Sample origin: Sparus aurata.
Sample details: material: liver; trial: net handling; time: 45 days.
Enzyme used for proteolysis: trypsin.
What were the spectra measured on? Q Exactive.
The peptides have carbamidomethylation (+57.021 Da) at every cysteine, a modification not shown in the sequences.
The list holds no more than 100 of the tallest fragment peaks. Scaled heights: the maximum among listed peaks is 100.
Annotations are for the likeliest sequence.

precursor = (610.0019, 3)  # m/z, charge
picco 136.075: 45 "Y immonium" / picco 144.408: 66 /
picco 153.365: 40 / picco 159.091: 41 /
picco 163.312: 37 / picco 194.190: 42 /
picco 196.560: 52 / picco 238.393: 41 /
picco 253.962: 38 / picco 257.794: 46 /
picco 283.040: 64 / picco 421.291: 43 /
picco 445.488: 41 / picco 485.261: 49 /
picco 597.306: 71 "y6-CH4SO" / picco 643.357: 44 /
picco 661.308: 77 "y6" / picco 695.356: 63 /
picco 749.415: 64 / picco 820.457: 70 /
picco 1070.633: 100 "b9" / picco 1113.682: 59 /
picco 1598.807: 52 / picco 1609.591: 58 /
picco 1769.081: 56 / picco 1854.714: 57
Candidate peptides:
* ILIRPIYSNPPM(ox)NGAR | low
Neutral mass: 1826.984 Da